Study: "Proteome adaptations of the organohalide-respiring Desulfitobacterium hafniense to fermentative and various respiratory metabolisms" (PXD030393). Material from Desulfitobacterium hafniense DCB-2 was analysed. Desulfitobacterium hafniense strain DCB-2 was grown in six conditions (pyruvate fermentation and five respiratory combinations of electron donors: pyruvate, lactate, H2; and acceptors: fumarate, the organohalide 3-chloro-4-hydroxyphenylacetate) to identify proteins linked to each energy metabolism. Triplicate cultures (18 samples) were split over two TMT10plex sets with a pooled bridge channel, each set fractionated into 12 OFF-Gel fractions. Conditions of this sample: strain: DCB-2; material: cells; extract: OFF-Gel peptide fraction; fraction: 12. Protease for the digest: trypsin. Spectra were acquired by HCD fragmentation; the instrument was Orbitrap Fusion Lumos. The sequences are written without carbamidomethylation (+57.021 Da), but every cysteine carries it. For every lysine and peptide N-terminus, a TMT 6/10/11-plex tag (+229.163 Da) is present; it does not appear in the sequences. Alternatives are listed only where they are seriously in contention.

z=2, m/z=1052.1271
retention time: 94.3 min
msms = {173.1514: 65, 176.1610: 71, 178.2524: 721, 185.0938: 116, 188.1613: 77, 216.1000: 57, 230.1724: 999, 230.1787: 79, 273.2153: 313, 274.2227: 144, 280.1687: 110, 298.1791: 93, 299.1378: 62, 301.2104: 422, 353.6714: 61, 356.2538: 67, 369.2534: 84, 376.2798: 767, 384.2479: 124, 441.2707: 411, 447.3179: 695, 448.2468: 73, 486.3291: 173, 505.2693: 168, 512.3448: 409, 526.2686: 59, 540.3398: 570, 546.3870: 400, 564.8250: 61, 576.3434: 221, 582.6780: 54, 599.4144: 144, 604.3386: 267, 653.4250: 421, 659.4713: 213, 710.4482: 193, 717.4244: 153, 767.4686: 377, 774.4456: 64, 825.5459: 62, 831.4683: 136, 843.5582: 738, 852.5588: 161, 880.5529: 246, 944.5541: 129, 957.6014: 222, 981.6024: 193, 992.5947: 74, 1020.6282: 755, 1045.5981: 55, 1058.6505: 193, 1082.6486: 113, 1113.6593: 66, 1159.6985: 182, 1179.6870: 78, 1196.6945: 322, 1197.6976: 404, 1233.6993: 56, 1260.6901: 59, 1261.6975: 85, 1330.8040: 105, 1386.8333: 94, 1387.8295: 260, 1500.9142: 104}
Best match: AM(+15.99)GVIGGITTNPSLVAK, almost certain, 99%
Modified residues: oxidation on M2
Elemental formula: C87[13C]8H165N21[15N]2O27S
Calculated mass: 2102.2175 Da
Precursor mass error: +10.5 ppm
Explained intensity: 72%
Backbone bonds with an ion: 15 of 16
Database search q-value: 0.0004
From protein: Probable transaldolase (tal, B8FZ81)
Residues: 18-34
Protein's organism: Desulfitobacterium hafniense
Observed mass: 2102.240 Da
Cleavage: one end was not made by the enzyme
Fragment ions: intact tag (230.1724), a1 (273.2153), internal PSL-H2O (280.1687), internal PSL (298.1791), internal NPS (299.1378), b1 (301.2104), y1 (376.2798), b2-CH4SO (384.2479), b3-CH4SO (441.2707), y2 (447.3179), b2 (448.2468), b3 (505.2693), b4-CH4SO (540.3398), y3 (546.3870), a4 (576.3434), b4 (604.3386), b5-CH4SO (653.4250), y4 (659.4713), b6-CH4SO (710.4482), b5 (717.4244), b7-CH4SO (767.4686), b6 (774.4456), y6-H2O (825.5459), b7 (831.4683), y6 (843.5582), b8-CH4SO (880.5529), b8 (944.5541), y7 (957.6014), b9-CH4SO (981.6024), b9 (1045.5981), y8 (1058.6505), b10-CH4SO (1082.6486), y9 (1159.6985), b11-CH4SO (1196.6945), b11-CH4SO iso1 (1197.6976), b11 (1260.6901), b11 iso1 (1261.6975), y12 (1386.8333)